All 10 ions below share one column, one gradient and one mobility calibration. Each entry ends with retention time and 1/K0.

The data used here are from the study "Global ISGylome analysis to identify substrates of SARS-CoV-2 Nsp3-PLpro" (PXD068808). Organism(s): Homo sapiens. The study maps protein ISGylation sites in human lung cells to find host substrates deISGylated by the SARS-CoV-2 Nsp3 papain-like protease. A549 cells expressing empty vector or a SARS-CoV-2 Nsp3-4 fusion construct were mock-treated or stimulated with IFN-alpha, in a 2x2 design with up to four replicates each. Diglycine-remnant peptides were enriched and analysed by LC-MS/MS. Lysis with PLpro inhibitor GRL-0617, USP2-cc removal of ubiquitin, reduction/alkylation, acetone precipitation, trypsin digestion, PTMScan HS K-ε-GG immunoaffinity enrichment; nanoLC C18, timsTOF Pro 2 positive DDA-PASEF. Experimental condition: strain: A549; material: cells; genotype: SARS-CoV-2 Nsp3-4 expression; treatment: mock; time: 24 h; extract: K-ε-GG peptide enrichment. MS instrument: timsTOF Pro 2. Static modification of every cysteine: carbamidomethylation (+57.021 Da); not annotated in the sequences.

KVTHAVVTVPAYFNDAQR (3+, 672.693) RT 31.6 min; 1/K0 = 0.824
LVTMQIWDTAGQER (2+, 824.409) RT 40.0 min; 1/K0 = 1.010
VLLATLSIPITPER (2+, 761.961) RT 46.2 min; 1/K0 = 0.992
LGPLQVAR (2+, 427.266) RT 29.3 min; 1/K0 = 0.744
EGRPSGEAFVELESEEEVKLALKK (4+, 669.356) RT 38.1 min; 1/K0 = 0.880
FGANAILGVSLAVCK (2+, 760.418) RT 44.5 min; 1/K0 = 0.975
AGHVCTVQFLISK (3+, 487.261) RT 33.8 min; 1/K0 = 0.725
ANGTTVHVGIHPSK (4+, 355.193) RT 20.0 min; 1/K0 = 0.715
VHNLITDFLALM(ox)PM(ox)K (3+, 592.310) RT 48.0 min; 1/K0 = 0.834
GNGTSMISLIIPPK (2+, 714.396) RT 44.2 min; 1/K0 = 0.950